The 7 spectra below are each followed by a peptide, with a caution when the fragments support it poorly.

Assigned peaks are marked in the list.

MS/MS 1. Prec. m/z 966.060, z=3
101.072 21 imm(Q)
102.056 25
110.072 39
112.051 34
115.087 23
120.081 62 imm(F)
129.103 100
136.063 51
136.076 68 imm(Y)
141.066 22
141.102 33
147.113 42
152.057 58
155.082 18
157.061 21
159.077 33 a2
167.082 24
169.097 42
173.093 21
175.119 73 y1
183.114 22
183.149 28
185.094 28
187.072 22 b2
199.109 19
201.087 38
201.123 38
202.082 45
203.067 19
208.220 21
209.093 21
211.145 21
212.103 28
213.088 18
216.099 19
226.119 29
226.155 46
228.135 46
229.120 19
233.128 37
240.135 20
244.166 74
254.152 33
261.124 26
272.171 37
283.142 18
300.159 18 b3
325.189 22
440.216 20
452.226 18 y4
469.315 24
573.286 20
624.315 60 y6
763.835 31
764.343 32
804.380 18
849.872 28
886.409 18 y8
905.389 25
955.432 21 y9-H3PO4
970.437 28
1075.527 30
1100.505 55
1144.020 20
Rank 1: ADINS[Phospho]PYLQGDGRGSTMS[Phospho]FDTAYGGR
Reliability: 0.50
Also possible: ADINSPYLQGDGRGS[Phospho]TMS[Phospho]FDTAYGGR 0.15; ADINSPYLQGDGRGST[Phospho]MS[Phospho]FDTAYGGR 0.10; ADINSPY[Phospho]LQGDGRGSTMS[Phospho]FDTAYGGR 0.10
The site of the modification is ambiguous.

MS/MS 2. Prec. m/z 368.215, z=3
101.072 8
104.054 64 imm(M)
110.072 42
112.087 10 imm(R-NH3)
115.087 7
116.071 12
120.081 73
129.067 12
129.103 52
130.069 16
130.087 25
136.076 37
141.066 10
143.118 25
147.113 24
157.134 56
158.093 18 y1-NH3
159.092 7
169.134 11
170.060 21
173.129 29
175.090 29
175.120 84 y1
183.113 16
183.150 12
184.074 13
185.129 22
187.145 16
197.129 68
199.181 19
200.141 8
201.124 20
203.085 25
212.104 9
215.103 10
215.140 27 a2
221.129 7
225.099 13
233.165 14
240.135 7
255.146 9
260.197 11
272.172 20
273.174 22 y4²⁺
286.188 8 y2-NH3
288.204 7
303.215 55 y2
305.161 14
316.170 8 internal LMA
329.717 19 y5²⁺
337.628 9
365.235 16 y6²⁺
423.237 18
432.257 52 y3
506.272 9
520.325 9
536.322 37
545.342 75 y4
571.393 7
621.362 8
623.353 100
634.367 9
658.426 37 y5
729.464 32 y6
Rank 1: ELMALIEKR
Reliability: 0.99
Formula: C48H87N13O14S; Monoisotopic mass: 1101.6216 Da; Intensity explained: 34%; Bonds covered: 6 of 8; Protein match: Probable 26S proteasome regulatory subunit p27 (NCU11053, A7UXB9)

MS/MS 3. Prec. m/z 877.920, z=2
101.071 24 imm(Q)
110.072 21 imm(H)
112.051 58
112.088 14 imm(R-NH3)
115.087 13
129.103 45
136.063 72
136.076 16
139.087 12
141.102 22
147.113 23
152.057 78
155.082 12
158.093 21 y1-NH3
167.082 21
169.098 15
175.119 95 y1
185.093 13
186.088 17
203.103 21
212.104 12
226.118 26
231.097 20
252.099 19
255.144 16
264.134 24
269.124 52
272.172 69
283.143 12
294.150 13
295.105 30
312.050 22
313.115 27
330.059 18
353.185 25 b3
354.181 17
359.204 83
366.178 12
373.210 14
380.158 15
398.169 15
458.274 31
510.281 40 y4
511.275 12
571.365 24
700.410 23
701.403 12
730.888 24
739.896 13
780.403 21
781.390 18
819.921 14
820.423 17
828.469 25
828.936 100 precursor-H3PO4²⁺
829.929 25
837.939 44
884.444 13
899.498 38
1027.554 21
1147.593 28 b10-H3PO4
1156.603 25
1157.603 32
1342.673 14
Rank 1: [Gln->pyro-Glu]-QIQLQQGRET[Phospho]PTHR
Reliability: 0.60

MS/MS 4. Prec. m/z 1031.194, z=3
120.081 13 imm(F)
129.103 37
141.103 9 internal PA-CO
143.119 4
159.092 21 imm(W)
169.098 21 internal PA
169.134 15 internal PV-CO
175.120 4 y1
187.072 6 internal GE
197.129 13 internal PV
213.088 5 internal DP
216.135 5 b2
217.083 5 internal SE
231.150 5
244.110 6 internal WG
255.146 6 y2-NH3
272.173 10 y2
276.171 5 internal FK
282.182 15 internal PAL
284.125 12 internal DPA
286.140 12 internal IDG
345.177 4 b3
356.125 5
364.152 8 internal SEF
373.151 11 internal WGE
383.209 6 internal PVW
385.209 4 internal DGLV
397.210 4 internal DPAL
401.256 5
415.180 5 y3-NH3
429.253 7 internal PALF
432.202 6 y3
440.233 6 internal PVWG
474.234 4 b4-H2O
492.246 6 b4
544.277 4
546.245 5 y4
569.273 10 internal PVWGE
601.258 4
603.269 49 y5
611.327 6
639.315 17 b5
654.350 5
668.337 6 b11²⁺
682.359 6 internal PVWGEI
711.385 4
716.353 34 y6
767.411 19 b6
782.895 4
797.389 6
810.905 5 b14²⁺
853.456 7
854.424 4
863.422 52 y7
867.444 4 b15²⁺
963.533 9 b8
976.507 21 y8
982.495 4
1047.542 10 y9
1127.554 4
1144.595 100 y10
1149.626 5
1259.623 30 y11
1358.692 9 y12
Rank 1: KSEFFKPVWGEIDGLVDPALFIGNC[Carbamidomethyl]PR
Reliability: 0.99
Formula: C144H215N35O39S; Monoisotopic mass: 3090.5637 Da; Intensity explained: 85%; Bonds covered: 20 of 26; Protein match: Adenylosuccinate lyase (ad-4, Q7SBI4)

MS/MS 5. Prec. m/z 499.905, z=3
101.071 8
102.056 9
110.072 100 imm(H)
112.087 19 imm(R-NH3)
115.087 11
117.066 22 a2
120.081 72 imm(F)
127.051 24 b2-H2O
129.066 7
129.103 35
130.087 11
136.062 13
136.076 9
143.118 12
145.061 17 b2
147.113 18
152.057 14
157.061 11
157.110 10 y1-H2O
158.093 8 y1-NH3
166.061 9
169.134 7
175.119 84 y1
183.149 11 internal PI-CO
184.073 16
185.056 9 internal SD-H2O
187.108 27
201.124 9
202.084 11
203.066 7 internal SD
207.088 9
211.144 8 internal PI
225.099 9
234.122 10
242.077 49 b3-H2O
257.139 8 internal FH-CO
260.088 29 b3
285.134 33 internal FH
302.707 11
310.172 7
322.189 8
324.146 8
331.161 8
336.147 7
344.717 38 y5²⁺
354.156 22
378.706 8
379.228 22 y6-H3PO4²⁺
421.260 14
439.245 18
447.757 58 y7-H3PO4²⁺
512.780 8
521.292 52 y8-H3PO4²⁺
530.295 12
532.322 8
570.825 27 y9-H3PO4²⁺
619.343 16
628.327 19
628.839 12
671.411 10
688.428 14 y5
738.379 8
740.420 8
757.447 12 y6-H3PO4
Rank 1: GSDVFHS[Phospho]PIFRR
Reliability: 0.99
Formula: C64H97N20O20P; Monoisotopic mass: 1496.6926 Da; Intensity explained: 61%; Bonds covered: 4 of 11; Protein match: Sterol 3-beta-glucosyltransferase (apg-12, Q7S1I0)

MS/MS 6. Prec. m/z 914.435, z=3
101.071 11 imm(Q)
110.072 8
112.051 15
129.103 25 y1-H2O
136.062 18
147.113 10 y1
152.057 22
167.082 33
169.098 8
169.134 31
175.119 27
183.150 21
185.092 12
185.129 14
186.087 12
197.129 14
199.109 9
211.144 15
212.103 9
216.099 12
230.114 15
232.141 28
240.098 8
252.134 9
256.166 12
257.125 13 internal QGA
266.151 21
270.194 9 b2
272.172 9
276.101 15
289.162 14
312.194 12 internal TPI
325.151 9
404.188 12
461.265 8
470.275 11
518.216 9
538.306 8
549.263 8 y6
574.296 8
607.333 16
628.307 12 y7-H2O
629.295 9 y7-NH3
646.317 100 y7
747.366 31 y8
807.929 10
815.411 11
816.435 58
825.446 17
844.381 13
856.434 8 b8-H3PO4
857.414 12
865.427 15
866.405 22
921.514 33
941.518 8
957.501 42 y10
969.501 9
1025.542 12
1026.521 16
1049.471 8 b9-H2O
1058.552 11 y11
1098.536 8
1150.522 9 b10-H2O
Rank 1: LRQNSSS[Phospho]TLTQQGAMTPITPGSGNSK
Reliability: 0.25
Also possible: LRQNS[Phospho]SSTLTQQGAMTPITPGSGNSK 0.25; LRQNSS[Phospho]STLTQQGAMTPITPGSGNSK 0.25; LRQNSSST[Phospho]LTQQGAMTPITPGSGNSK 0.10
The site of the modification is ambiguous.
Protein match: Protein transport protein sec73 (NCU01465, V5ILK3)

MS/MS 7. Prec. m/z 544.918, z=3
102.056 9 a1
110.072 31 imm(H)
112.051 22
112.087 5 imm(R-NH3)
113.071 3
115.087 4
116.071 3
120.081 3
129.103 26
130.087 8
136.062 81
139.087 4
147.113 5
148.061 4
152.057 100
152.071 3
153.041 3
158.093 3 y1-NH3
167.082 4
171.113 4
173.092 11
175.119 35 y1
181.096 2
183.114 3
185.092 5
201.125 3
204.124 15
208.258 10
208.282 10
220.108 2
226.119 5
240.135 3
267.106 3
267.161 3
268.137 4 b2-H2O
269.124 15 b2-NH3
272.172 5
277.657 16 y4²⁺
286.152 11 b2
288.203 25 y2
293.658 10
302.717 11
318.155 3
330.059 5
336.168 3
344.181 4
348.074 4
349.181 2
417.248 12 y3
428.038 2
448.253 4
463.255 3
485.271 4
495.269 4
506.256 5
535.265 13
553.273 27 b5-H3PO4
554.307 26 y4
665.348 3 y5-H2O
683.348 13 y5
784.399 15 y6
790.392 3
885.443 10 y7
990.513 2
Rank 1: ERPST[Phospho]PTTEHELR
Reliability: 0.65
Also possible: ERPS[Phospho]TPTTEHELR 0.35
The site of the modification is ambiguous.
Protein match: Chitin synthase regulator 3 (NCU02351, V5IML5)

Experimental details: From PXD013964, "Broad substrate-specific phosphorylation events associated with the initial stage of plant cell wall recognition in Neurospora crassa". organism=Neurospora crassa. For digestion, trypsin was used. Instrument of acquisition: Q Exactive.